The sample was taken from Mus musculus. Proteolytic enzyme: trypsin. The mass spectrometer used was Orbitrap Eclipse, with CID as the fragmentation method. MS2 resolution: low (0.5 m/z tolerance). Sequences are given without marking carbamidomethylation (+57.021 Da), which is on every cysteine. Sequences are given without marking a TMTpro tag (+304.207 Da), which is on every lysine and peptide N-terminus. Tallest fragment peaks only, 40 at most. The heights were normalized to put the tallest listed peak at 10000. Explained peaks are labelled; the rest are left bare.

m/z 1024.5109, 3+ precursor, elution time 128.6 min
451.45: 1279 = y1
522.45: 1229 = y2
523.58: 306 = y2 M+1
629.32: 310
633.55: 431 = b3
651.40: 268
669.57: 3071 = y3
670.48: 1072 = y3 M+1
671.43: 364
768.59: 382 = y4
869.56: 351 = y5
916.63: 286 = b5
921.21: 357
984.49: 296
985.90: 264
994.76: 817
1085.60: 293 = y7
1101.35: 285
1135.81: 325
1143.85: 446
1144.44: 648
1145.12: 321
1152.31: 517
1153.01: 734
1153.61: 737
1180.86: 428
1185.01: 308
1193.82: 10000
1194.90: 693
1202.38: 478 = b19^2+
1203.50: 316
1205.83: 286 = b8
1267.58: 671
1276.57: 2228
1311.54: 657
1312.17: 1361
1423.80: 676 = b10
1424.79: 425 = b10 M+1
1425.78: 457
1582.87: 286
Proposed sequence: TINPWSDSSMSAEEFTDTVFAK, 0.99
Modifications: only the fixed ones | Elemental formula: C124[13C]14H209N27[15N]4O45S | Theoretical neutral mass: 3070.5091 Da | Matched intensity: 30% | Source protein: Guanylyl cyclase-activating protein 1 (Guca1a, P43081) | Position in protein: 121-142 | Species: Mus musculus | Measured neutral mass: 3070.511 Da